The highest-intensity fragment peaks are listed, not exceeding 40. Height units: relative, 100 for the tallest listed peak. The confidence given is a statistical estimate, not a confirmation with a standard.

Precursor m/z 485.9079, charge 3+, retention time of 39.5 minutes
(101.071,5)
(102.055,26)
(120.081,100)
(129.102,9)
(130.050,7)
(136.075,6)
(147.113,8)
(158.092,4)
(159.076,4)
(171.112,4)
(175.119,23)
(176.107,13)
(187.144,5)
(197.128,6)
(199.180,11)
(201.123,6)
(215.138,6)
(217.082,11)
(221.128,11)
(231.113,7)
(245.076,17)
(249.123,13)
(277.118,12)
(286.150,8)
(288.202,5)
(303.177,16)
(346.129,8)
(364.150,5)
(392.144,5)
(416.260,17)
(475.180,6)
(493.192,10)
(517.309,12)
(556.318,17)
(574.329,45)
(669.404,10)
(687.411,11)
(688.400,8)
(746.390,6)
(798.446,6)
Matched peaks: immonium Q = 101.071; immonium E = 102.055; immonium F = 120.081; y1-NH3 = 158.092; GT internal = 159.076; LG internal = 171.112; y1 = 175.119; TI-CO internal = 187.144; TI-H2O internal = 197.128; TI internal = 215.138; TD internal = 217.082; a2 = 221.128; b2-H2O = 231.113; DE internal = 245.076; b2 = 249.123; EF internal = 277.118; y2-NH3 = 286.150; y2 = 303.177; b3 = 364.150; DEF internal = 392.144; y3 = 416.260; b4-H2O = 475.180; b4 = 493.192; y4 = 517.309; y5-H2O = 556.318; y5 = 574.329; y6-H2O = 669.404; y6 = 687.411; y7-H2O = 798.446
Plausible peptides: {"FTDEFELGTIQR": "99%"}
Mods: none; Precursor error: -1.6 ppm; Share of listed intensity explained: 83%; Backbone bonds with an ion: 9 of 11; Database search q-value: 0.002; Source protein: Uncharacterized protein (PCOR1329_LOCUS77183, A0ABN9XN97); Position in protein: 262-273; Precursor neutral mass: 1454.702 Da

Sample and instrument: The sample material stems from Prorocentrum donghaiense. Sample details: material: cells (field phytoplankton); setting: coastal sea, dinoflagellate bloom area; extract: tryptic peptides, high-pH reversed-phase fraction. Proteins were proteolysed with trypsin. Data were collected with HCD fragmentation on Q Exactive HF.